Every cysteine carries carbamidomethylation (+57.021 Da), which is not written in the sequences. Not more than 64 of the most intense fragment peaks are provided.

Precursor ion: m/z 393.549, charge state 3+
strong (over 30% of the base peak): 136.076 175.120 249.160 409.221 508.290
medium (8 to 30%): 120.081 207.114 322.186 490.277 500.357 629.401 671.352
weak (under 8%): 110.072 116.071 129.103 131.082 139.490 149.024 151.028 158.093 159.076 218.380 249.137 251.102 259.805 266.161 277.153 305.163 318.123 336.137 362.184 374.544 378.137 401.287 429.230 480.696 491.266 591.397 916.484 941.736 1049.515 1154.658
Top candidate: KHELYVSFR
Estimated probability: 0.99
Also possible: none close
Explained intensity: 75%; Neutral mass: 1177.625 Da; Residues the ladder does not order: K1-H2, E3-L4
Fragment ions: 110.072 (imm(H)), 120.081 (imm(F)), 136.076 (imm(Y)), 158.093 (y1-NH3+), 175.120 (y1+), 249.137 (b2-NH3+), 249.160 (int(LY-CO)), 266.161 (b2+), 277.153 (int(LY)), 305.163 (y2-NH3+), 322.186 (y2+), 409.221 (y3+), 429.230 (b7++), 490.277 (b4-H2O+), 491.266 (b4-NH3+), 508.290 (b4+), 671.352 (b5+)

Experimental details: The sample was taken from Homo sapiens. The digestion used trypsin. For these spectra the fragmentation method was HCD.